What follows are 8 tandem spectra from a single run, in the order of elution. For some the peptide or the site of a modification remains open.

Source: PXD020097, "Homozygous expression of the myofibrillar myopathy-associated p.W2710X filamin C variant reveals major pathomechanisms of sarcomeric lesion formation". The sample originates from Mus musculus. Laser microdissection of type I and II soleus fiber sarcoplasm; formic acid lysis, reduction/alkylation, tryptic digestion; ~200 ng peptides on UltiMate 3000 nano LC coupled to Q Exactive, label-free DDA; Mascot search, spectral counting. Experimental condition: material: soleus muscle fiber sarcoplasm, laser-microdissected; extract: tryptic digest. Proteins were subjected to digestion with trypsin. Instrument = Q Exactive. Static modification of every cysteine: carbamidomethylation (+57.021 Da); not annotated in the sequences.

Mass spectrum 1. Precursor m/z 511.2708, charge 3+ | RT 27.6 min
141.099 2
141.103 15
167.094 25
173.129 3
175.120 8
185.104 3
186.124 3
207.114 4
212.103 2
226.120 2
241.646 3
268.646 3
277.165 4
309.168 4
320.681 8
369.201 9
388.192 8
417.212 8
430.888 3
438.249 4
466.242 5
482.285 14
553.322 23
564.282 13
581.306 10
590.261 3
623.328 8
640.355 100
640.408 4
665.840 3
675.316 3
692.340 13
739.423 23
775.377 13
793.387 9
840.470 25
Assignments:
175.120 → y1 +R
692.340 → y6
793.387 → y7 +T
640.355 → b6
739.423 → b7 +V
840.470 → b8 +T
675.316 → y6-NH3
775.377 → y7-H2O
388.192 → y7-H2O 2+
623.328 → b6-NH3
Best candidate: IMPGLQVTGESFPR (0.90)
Modifications: none
Protein's organism: Mus musculus
Neutral mass: 1530.791 Da

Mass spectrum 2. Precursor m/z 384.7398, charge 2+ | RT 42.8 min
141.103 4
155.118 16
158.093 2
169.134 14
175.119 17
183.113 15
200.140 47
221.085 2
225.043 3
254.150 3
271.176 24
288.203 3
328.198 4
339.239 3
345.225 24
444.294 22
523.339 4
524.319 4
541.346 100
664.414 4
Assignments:
175.119 → y1 +R
288.203 → y2 +L
345.225 → y3 +G
444.294 → y4 +V
541.346 → y5 +P
271.176 → y5 2+
158.093 → y1-NH3
328.198 → y3-NH3
524.319 → y5-NH3
200.140 → a2
254.150 → int(PVG)
Best candidate: NLPVGLR (0.95)
Modifications: none
Protein's organism: Mus musculus
Neutral mass: 767.465 Da

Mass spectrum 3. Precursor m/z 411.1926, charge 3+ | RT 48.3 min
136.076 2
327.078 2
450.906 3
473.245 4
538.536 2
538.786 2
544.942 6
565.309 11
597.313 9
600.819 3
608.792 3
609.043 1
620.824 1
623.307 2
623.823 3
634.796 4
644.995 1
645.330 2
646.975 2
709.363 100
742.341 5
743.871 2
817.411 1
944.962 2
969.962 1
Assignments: no ion series assigned
Best candidate: no peptide assigned
Neutral mass: 1230.556 Da

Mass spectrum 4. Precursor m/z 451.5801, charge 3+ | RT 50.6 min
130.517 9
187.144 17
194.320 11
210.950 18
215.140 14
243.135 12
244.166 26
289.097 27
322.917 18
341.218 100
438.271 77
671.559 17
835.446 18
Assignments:
244.166 → y2 +PK
341.218 → y3 +P
438.271 → y4 +P
243.135 → b2 +LE
215.140 → a2
289.097 → int(CQ)
Best candidate: LECQISAIPPPK (0.90)
Modifications: only the fixed ones
Protein's organism: Mus musculus
Neutral mass: 1351.718 Da

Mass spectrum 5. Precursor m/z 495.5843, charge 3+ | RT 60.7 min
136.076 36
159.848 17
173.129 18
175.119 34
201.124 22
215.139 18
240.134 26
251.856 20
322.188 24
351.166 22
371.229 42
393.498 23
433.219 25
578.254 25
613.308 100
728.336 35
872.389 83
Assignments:
175.119 → y1 +R
322.188 → y2 +F
613.308 → y4 +YQ
728.336 → y5 +D
872.389 → y7 +GS
201.124 → b2 +VT
371.229 → b4 +GL
433.219 → y3-NH3
240.134 → b3-H2O
173.129 → a2
136.076 → immonium Y
Best candidate: VTGLIEGSDYQFR (0.99)
Modifications: none
Protein's organism: Mus musculus
Neutral mass: 1483.731 Da

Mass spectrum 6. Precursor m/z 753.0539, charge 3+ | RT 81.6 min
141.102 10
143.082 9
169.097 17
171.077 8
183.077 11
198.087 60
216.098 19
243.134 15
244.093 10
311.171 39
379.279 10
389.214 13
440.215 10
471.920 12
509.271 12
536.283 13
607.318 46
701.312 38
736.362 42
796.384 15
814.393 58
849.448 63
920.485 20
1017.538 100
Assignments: no ion series assigned
Best candidate: no peptide assigned
Neutral mass: 2256.140 Da

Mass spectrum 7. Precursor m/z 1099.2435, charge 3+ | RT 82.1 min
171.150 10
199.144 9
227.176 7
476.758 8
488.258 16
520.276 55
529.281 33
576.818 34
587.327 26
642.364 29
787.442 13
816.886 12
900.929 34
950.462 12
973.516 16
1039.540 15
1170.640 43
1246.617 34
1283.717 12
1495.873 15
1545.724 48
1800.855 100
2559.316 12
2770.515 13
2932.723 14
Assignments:
488.258 → y4
587.327 → y5 +V
787.442 → y7 +TV
973.516 → y8 +W
1246.617 → y11 +SGE
1545.724 → y14 +PSD
816.886 → y15 2+ +S
1800.855 → y17 +PA
900.929 → y17 2+
950.462 → y18 2+ +V
199.144 → b2 +VV
529.281 → b10 2+
1170.640 → b11 +L
1283.717 → b12 +I
642.364 → b12 2+
1495.873 → b14 +IV
476.758 → b9-H2O 2+
1039.540 → b10-H2O
520.276 → b10-H2O 2+
576.818 → b11-H2O 2+
171.150 → a2
227.176 → int(LI)
Best candidate: VVIKEDGTQSLIIVPASPSDSGEWTVVAQNR (0.90)
Modifications: none
Protein's organism: Mus musculus
Neutral mass: 3294.709 Da

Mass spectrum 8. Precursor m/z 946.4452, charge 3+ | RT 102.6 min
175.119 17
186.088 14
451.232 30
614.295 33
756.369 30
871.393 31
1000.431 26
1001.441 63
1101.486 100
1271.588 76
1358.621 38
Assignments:
175.119 → y1 +R
451.232 → y3 +EF
614.295 → y4 +Y
756.369 → y6 +AA
871.393 → y7 +D
1000.431 → y8 +E
1101.486 → y9 +T
1271.588 → y11 +GL
1358.621 → y12 +S
186.088 → b2 +AN
Best candidate: ANFSNILENEFTVSGLTEDAAYEFR (0.90)
Modifications: none
Protein's organism: Mus musculus
Neutral mass: 2836.314 Da